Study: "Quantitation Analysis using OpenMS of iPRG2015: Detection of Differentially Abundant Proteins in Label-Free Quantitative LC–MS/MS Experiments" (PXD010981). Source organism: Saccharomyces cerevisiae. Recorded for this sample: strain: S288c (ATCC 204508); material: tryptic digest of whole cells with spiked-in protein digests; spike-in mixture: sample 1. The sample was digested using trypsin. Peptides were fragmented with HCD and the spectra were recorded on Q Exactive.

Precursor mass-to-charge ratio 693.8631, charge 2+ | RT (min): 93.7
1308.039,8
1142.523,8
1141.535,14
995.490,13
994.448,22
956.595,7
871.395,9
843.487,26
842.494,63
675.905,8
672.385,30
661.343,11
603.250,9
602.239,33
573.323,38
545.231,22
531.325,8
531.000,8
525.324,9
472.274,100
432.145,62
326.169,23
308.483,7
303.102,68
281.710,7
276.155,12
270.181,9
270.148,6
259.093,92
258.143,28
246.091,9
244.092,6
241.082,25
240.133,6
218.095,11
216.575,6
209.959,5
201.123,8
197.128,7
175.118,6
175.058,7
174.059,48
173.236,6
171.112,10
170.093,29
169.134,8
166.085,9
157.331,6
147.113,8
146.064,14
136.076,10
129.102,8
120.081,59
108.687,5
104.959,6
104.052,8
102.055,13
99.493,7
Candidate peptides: {"[+42.0106]-MEELGIVTPVEK": 0.99}
Modifications: acetylation on the N-terminus | Elemental formula: C61H103N13O21S | Calculated mass: 1385.7112 Da | Matched intensity: 66% | Protein match: 26S proteasome regulatory subunit 6B homolog (RPT3, P33298) | Protein positions: 1-12 | Organism: Saccharomyces cerevisiae | Measured neutral mass: 1385.712 Da | Order not fixed by the main ion series: P9-V10
Ion assignments: 102.055 imm E | 104.052 imm M | 129.102 y1-H2O | 146.064 a1 | 147.113 y1 | 169.134 int. PV-CO | 171.112 int. LG | 174.059 b1 | 197.128 int. PV | 201.123 int. VT | 241.082 int. EE-H2O | 258.143 y2-H2O | 259.093 int. EE | 270.181 int. GIV | 276.155 y2 | 303.102 b2 | 326.169 int. PVE | 432.145 b3 | 472.274 y4 | 545.231 b4 | 573.323 y5 | 602.239 b5 | 672.385 y6 | 842.494 y8